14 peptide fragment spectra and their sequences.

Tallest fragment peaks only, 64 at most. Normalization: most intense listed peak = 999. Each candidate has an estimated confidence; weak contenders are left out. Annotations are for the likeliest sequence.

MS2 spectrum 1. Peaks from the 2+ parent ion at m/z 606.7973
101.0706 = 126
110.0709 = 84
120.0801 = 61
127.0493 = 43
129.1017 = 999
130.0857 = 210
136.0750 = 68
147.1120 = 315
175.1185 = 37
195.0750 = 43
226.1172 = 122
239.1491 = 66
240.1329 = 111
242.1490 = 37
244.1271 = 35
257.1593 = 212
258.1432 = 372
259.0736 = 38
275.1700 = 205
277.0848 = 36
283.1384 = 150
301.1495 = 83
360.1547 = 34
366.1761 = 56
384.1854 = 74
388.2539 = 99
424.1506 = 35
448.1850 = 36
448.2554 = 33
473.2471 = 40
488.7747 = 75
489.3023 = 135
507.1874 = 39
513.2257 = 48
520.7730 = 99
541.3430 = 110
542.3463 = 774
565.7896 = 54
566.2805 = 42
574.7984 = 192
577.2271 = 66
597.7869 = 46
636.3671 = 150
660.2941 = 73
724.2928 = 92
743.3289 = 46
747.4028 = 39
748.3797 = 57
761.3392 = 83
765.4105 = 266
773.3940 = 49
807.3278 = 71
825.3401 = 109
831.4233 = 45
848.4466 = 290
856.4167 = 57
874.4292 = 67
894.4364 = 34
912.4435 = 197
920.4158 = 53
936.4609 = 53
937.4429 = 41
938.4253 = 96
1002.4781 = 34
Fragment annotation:
147.1120 y1
275.1700 y2
388.2539 y3
489.3023 y4
636.3671 y5
765.4105 y6
912.4435 y7
520.7730 y8^2+
301.1495 b3
448.1850 b4
577.2271 b5
724.2928 b6
825.3401 b7
938.4253 b8
129.1017 y1-H2O
130.0857 y1-NH3
257.1593 y2-H2O
258.1432 y2-NH3
747.4028 y6-H2O
748.3797 y6-NH3
848.4466 y7-CH4SO
894.4364 y7-H2O
488.7747 y8-CH4SO^2+
283.1384 b3-H2O
384.1854 b4-CH4SO
513.2257 b5-CH4SO
660.2941 b6-CH4SO
761.3392 b7-CH4SO
807.3278 b7-H2O
874.4292 b8-CH4SO
920.4158 b8-H2O
1002.4781 b9-CH4SO
574.7984 p-CH4SO^2+
597.7869 p-H2O^2+
242.1490 internal IQ
244.1271 internal DK
259.0736 internal M[+15.9949]E-H2O
277.0848 internal M[+15.9949]E
424.1506 internal M[+15.9949]EF
101.0706 Imm-Q
120.0801 Imm-F
Top candidate: GDKM[+15.9949]EFTIQK, 0.99

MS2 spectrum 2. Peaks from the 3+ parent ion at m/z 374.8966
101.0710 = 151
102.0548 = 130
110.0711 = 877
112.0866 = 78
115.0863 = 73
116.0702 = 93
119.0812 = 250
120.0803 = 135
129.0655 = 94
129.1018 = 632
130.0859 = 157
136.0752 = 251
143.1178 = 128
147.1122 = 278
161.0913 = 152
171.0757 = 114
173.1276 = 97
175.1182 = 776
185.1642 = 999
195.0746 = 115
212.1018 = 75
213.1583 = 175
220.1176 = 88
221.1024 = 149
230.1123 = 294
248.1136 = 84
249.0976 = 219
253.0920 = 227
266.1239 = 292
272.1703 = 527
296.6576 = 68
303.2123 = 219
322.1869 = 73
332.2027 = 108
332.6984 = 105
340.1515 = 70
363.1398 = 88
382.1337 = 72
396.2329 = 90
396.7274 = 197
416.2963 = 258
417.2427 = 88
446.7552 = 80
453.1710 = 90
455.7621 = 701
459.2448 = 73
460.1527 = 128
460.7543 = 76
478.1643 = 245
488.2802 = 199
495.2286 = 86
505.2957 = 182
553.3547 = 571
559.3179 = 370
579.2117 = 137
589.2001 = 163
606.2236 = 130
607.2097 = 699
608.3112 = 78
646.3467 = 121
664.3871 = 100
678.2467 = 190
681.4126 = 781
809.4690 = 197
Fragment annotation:
175.1182 y1
303.2123 y2
416.2963 y3
553.3547 y4
681.4126 y5
809.4690 y6
455.7621 y7^2+
505.2957 y8^2+
213.1583 b2
664.3871 y5-NH3
332.6984 y5-NH3^2+
396.7274 y6-NH3^2+
446.7552 y7-H2O^2+
185.1642 a2
212.1018 internal TQ-H2O
230.1123 internal TQ
266.1239 internal QH
495.2286 internal TQQH
101.0710 Imm-Q
110.0711 Imm-H
112.0866 Imm-R-NH3
Top candidate: LVTQQHIKR, 0.99

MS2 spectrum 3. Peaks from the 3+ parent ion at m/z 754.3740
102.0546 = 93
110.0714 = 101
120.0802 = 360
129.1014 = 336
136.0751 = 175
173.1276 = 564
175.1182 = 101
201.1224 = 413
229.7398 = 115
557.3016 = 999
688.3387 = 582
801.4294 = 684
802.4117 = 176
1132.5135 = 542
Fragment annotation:
175.1182 y1
557.3016 y5
688.3387 y6
801.4294 y7
1132.5135 y10
201.1224 b2
173.1276 a2
102.0546 Imm-E
Top candidate: TVMGASLEQLVDSEIMPGEVR, 0.90

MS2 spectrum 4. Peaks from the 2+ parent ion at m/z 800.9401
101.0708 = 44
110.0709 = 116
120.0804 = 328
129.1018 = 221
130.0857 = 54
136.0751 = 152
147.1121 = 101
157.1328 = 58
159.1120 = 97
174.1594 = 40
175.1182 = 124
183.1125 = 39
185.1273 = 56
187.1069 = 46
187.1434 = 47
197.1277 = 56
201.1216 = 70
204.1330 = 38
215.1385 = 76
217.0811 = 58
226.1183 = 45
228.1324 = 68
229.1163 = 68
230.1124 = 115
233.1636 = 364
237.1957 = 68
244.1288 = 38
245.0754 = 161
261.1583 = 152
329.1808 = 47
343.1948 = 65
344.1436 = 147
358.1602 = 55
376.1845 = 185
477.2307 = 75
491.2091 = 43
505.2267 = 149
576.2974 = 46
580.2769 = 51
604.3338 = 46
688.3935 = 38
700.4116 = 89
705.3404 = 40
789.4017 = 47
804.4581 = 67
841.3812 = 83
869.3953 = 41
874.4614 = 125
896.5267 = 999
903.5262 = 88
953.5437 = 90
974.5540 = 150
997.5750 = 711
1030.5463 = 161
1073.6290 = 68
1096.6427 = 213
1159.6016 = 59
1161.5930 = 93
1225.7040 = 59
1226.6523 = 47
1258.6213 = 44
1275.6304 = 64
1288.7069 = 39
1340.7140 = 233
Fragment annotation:
175.1182 y1
700.4116 y6
896.5267 y8
997.5750 y9
1096.6427 y10
1340.7140 y12
261.1583 b2
376.1845 b3
505.2267 b4
705.3404 b6
233.1636 a2
477.2307 a4
157.1328 internal AI-CO
183.1125 internal VT-H2O
185.1273 internal AI
197.1277 internal PV
201.1216 internal VT
217.0811 internal DE-CO
228.1324 internal VQ
229.1163 internal ID
245.0754 internal DE
344.1436 internal DEV
358.1602 internal IDE
101.0708 Imm-Q
120.0804 Imm-F
Top candidate: FIDEVTPVNVQAIR, 0.99

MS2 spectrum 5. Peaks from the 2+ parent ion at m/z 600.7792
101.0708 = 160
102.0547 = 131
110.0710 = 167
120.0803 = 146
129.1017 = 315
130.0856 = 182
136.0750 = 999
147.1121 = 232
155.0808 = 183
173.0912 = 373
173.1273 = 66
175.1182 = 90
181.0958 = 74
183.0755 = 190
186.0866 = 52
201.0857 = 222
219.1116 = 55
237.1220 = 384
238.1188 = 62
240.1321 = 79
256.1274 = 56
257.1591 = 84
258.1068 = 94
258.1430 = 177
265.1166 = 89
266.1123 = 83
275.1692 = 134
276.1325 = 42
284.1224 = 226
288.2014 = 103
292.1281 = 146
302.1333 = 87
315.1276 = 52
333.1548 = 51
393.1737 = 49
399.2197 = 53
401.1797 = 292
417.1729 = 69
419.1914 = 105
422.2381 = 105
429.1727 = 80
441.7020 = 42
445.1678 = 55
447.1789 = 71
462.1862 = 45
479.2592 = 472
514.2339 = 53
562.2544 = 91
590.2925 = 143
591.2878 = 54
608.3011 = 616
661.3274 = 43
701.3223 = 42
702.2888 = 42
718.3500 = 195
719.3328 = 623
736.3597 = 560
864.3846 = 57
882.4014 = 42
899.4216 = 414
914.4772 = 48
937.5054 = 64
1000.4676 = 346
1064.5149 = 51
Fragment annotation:
147.1121 y1
275.1692 y2
422.2381 y3
479.2592 y4
608.3011 y5
736.3597 y6
899.4216 y7
1000.4676 y8
201.0857 b2
302.1333 b3
129.1017 y1-H2O
130.0856 y1-NH3
257.1591 y2-H2O
258.1430 y2-NH3
590.2925 y5-H2O
718.3500 y6-H2O
719.3328 y6-NH3
882.4014 y7-NH3
441.7020 y7-NH3^2+
183.0755 b2-H2O
284.1224 b3-H2O
102.0547 a1
173.0912 a2
237.1220 internal TY-CO
258.1068 internal QE
265.1166 internal TY
276.1325 internal FQ
292.1281 internal YQ
315.1276 internal QEG
333.1548 internal GFQ
393.1737 internal TYQ
101.0708 Imm-Q
120.0803 Imm-F
136.0750 Imm-Y
Top candidate: EATYQEGFQK, 0.99

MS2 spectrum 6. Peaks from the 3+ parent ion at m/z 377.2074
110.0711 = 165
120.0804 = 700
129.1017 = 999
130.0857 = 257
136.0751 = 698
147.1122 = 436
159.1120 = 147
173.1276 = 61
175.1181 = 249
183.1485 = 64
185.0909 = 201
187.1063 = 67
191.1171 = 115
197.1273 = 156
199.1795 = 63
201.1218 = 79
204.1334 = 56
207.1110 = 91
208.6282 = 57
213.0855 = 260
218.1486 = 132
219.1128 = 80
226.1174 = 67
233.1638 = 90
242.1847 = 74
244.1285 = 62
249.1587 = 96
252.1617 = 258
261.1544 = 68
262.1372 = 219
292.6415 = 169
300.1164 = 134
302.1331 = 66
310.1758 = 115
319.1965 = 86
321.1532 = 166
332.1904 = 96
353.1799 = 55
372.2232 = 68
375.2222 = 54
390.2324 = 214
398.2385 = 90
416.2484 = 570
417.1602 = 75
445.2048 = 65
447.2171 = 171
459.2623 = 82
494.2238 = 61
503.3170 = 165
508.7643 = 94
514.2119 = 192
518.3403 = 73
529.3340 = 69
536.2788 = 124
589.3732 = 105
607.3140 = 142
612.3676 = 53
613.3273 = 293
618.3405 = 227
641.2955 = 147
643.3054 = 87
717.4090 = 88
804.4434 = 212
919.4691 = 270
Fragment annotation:
147.1122 y1
262.1372 y2
390.2324 y3
503.3170 y4
252.1617 y4^2+
618.3405 y5
717.4090 y6
804.4434 y7
919.4691 y8
508.7643 y9^2+
129.1017 y1-H2O
130.0857 y1-NH3
244.1285 y2-H2O
372.2232 y3-H2O
187.1063 y3-NH3^2+
183.1485 a2
300.1164 internal PDS
302.1331 internal DSV
417.1602 internal DSVD
514.2119 internal PDSVD
Top candidate: LPDSVDLKDK, 0.99

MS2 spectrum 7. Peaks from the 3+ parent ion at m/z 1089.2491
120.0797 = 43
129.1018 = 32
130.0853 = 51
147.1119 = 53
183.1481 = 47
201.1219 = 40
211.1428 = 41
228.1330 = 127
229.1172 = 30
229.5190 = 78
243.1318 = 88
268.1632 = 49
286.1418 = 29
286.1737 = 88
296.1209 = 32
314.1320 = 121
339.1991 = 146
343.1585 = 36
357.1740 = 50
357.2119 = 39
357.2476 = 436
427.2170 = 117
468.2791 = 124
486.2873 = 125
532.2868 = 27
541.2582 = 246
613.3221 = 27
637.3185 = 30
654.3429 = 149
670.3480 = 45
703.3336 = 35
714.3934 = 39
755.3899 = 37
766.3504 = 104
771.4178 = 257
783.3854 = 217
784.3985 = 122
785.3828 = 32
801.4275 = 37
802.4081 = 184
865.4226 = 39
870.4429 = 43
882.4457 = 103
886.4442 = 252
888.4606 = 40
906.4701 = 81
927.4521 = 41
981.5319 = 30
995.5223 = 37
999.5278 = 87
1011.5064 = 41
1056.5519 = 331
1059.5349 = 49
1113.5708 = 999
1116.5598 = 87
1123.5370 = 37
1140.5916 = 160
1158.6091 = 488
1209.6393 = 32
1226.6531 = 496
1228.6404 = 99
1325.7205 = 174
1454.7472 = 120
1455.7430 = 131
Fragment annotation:
147.1119 y1
357.2476 y3
486.2873 y4
714.3934 y6
771.4178 y7
886.4442 y8
999.5278 y9
1056.5519 y10
1113.5708 y11
1226.6531 y12
1325.7205 y13
1454.7472 y14
286.1737 b3
357.2119 b4
1059.5349 b11
1158.6091 b12
129.1018 y1-H2O
130.0853 y1-NH3
468.2791 y4-H2O
1209.6393 y12-NH3
268.1632 b3-H2O
339.1991 b4-H2O
670.3480 b7-H2O
1140.5916 b12-H2O
183.1481 internal PI-CO
201.1219 internal SL
211.1428 internal PI
228.1330 internal LN
229.1172 internal DL
243.1318 internal LE
296.1209 internal PTD-H2O
314.1320 internal PTD
343.1585 internal DLN
357.1740 internal NLE
427.2170 internal PTDL
541.2582 internal PTDLN
654.3429 internal PTDLNL
120.0797 Imm-F
1455.7430 y14 isotope
Top candidate: LATAPFSLSGNVPTDLNLEVIGGIDGEVEPIK, 0.99

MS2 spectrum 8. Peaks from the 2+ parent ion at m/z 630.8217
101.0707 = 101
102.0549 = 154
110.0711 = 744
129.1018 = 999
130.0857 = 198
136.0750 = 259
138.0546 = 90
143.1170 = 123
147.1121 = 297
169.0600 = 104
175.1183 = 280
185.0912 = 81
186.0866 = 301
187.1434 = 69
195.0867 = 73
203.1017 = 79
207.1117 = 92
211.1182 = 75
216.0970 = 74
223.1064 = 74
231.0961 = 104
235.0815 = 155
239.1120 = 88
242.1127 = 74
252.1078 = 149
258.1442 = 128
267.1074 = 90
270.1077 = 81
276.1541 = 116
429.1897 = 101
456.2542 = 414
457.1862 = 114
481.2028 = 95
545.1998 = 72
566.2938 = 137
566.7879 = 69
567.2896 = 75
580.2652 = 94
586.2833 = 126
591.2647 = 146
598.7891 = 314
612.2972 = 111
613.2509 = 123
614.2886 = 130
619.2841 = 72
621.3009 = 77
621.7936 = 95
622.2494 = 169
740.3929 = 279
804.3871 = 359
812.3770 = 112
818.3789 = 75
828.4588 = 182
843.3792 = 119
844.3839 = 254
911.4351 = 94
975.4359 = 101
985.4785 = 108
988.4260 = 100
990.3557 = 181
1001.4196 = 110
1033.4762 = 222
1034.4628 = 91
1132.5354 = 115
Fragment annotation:
147.1121 y1
276.1541 y2
619.2841 y5
818.3789 y7
1033.4762 y9
1132.5354 y10
566.7879 y10^2+
985.4785 b9
129.1018 y1-H2O
130.0857 y1-NH3
258.1442 y2-H2O
101.0707 Imm-Q
102.0549 Imm-E
567.2896 y10^2+ isotope
Top candidate: KVNTAQDLDEK, 0.90

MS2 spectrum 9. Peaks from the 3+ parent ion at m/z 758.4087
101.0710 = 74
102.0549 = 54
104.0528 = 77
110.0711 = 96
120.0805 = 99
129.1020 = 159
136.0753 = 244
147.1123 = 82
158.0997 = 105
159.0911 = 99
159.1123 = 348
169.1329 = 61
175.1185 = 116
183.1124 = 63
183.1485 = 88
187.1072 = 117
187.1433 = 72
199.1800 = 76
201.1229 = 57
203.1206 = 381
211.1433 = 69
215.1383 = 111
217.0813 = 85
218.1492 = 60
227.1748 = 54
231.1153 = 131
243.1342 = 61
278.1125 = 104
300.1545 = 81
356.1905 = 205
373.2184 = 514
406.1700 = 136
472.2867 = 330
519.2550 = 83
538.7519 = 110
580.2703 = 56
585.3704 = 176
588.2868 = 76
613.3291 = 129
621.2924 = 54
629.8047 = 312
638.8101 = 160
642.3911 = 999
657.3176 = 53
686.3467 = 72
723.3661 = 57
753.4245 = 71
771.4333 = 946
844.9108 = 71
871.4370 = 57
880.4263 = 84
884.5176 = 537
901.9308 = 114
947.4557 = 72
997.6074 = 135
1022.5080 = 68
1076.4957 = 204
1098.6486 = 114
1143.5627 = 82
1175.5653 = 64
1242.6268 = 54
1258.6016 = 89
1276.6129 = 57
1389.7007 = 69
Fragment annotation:
175.1185 y1
373.2184 y3
472.2867 y4
585.3704 y5
642.3911 y6
771.4333 y7
884.5176 y8
997.6074 y9
1098.6486 y10
278.1125 b2
406.1700 b3
519.2550 b4
947.4557 b8
1076.4957 b9
538.7519 b9^2+
1175.5653 b10
588.2868 b10^2+
1276.6129 b11
638.8101 b11^2+
1389.7007 b12
356.1905 y3-NH3
753.4245 y7-H2O
1258.6016 b11-H2O
629.8047 b11-H2O^2+
686.3467 b12-H2O^2+
183.1124 internal VT-H2O
187.1433 internal TL-CO
199.1800 internal LI-CO
201.1229 internal VT
215.1383 internal TL
227.1748 internal LI
243.1342 internal IE
300.1545 internal AEV
101.0710 Imm-Q
102.0549 Imm-E
136.0753 Imm-Y
Top candidate: YNQINKDAEVTLIEGLVPTR, 0.99

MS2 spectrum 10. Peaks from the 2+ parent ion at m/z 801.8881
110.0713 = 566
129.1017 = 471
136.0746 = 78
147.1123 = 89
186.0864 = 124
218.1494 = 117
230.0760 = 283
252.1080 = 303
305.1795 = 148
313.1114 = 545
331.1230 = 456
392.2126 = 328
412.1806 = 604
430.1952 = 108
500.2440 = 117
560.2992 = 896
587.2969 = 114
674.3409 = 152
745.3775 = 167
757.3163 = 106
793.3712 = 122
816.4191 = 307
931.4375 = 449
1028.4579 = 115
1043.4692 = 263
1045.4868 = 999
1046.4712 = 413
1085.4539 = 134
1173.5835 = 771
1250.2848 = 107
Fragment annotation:
147.1123 y1
218.1494 y2
305.1795 y3
392.2126 y4
560.2992 y6
674.3409 y7
745.3775 y8
816.4191 y9
931.4375 y10
1045.4868 y11
1173.5835 y12
587.2969 y12^2+
230.0760 b2
331.1230 b3
430.1952 b4
1043.4692 b10
129.1017 y1-H2O
1028.4579 y11-NH3
313.1114 b3-H2O
412.1806 b4-H2O
793.3712 p-NH3^2+
186.0864 internal AN
Top candidate: NDTVKNDAANPASSAK, 0.99

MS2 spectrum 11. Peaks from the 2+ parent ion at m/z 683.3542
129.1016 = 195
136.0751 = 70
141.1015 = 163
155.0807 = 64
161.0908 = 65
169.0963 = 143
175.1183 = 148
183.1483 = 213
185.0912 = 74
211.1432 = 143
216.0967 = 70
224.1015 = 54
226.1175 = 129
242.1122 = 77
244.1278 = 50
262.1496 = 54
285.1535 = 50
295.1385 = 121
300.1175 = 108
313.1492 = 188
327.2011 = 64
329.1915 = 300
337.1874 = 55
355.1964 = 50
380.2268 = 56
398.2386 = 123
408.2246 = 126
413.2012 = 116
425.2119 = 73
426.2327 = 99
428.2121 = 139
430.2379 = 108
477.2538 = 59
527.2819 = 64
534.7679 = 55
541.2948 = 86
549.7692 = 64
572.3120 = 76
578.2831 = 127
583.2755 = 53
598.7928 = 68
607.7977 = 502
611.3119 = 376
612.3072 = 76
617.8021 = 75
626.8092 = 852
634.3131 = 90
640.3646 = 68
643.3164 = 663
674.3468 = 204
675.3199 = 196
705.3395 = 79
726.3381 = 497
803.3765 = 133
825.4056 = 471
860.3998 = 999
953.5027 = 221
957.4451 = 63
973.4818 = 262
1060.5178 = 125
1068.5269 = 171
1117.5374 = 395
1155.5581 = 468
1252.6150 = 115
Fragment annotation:
175.1183 y1
262.1496 y2
425.2119 y3
611.3119 y5
726.3381 y6
825.4056 y7
953.5027 y8
477.2538 y8^2+
1068.5269 y9
534.7679 y9^2+
1155.5581 y10
578.2831 y10^2+
1252.6150 y11
626.8092 y11^2+
211.1432 b2
413.2012 b4
541.2948 b5
640.3646 b6
617.8021 y11-H2O^2+
183.1483 a2
674.3468 p-H2O^2+
185.0912 internal PS
244.1278 internal DK
300.1175 internal PSD
428.2121 internal PSDK
527.2819 internal PSDKV
136.0751 Imm-Y
Top candidate: LPSDKVDSVYSR, 0.99

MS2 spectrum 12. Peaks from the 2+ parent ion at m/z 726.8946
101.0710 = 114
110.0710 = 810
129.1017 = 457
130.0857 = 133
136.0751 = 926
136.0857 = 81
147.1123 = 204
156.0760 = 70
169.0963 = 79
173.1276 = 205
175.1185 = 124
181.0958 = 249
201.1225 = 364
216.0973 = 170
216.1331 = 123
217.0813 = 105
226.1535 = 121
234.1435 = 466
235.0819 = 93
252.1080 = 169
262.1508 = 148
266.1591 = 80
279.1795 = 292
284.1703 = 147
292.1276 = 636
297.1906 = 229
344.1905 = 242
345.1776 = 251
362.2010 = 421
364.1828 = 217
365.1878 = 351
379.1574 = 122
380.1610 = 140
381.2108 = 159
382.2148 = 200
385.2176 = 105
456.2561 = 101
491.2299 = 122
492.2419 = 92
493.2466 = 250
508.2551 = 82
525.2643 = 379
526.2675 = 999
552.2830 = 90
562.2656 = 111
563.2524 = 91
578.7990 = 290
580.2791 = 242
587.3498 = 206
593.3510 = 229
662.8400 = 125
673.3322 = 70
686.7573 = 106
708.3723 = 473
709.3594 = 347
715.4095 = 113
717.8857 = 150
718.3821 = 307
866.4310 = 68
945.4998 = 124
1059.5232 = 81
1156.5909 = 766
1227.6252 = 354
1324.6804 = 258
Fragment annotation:
175.1185 y1
587.3498 y5
715.4095 y6
945.4998 y8
1156.5909 y10
578.7990 y10^2+
1227.6252 y11
1324.6804 y12
662.8400 y12^2+
226.1535 b2
297.1906 b3
866.4310 b8
279.1795 b3-H2O
717.8857 p-H2O^2+
718.3821 p-NH3^2+
101.0710 Imm-Q
Top candidate: KPAPNTEQPLTTR, 0.99

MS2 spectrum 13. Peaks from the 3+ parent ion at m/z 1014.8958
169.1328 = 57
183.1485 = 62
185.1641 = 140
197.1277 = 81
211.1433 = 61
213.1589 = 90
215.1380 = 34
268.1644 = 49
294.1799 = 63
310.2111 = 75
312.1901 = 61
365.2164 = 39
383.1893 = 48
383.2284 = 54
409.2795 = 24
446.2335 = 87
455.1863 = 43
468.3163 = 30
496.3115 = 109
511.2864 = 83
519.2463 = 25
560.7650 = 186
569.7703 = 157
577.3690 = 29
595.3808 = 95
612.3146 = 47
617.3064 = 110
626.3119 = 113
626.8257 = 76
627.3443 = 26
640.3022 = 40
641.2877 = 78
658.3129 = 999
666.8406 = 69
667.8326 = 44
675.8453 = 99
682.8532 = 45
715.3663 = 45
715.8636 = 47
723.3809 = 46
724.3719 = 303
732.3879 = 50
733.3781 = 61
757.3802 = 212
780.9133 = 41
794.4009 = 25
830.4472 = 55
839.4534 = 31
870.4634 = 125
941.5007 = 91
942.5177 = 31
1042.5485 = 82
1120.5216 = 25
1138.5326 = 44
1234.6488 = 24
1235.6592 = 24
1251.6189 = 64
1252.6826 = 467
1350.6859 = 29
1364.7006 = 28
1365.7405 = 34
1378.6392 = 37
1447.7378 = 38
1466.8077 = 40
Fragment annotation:
446.2335 y4
658.3129 y6
757.3802 y7
870.4634 y8
941.5007 y9
1042.5485 y10
1252.6826 y12
1466.8077 y14
213.1589 b2
310.2111 b3
409.2795 b4
1350.6859 b13
675.8453 b13^2+
732.3879 b14^2+
839.4534 b16^2+
640.3022 y6-H2O
641.2877 y6-NH3
1235.6592 y12-NH3
666.8406 b13-H2O^2+
723.3809 b14-H2O^2+
830.4472 b16-H2O^2+
185.1641 a2
169.1328 internal PV-CO
183.1485 internal IP-CO
197.1277 internal PV
211.1433 internal IP
215.1380 internal TL
268.1644 internal PVA
294.1799 internal TLP-H2O
312.1901 internal TLP
383.1893 internal PVAD
383.2284 internal PLTA
455.1863 internal PDNQ
496.3115 internal PLTAL
511.2864 internal PVADK
595.3808 internal PLTALV
Top candidate: VIPVADKPADENTLITLPLTALVPDNQGK, 0.99

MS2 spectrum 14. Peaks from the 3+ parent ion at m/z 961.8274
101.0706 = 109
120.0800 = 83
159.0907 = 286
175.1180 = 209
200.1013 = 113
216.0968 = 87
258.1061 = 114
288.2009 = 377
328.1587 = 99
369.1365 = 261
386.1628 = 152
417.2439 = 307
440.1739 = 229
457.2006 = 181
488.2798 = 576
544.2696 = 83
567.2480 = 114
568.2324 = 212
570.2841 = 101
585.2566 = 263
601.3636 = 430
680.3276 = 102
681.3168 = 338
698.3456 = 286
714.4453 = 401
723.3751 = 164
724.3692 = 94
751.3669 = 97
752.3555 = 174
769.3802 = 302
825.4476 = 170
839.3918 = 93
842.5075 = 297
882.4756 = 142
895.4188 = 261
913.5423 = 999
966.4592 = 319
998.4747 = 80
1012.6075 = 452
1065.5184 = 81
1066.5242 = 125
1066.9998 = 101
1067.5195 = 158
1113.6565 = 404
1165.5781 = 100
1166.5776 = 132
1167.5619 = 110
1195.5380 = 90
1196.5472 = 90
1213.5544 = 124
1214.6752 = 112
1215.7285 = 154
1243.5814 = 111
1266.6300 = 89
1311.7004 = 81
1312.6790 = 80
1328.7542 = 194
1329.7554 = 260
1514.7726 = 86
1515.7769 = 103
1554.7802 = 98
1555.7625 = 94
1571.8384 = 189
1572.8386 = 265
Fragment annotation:
175.1180 y1
288.2009 y2
417.2439 y3
488.2798 y4
601.3636 y5
714.4453 y6
842.5075 y7
913.5423 y8
1012.6075 y9
1113.6565 y10
1328.7542 y12
1571.8384 y15
258.1061 b2
386.1628 b3
457.2006 b4
585.2566 b5
698.3456 b6
769.3802 b7
882.4756 b8
1213.5544 b11
1311.7004 y12-NH3
369.1365 b3-NH3
440.1739 b4-NH3
567.2480 b5-H2O
568.2324 b5-NH3
680.3276 b6-H2O
681.3168 b6-NH3
751.3669 b7-H2O
752.3555 b7-NH3
1066.5242 b10-H2O
1195.5380 b11-H2O
1196.5472 b11-NH3
101.0706 a1
200.1013 internal QA
216.0968 internal NT
328.1587 internal QAQ
1067.5195 b10-H2O isotope
1329.7554 y12 isotope
1572.8386 y15 isotope
Top candidate: QEQAQIALDSEVGGENTTVAQLLAELR, 0.99

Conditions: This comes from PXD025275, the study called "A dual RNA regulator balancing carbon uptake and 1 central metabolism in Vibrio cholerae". In terms of species, the sample is from Vibrio cholerae O1 biovar El Tor str. N16961. Conditions of this sample: material: cell lysate immunoprecipitate; genotype: wild type with SPA-tagged vcdP over-expression plasmid; treatment: anti-FLAG pull-down; medium: LB; time: mid-log phase. Digestion protease: trypsin. Note that the data were acquired on Q Exactive Plus with HCD fragmentation.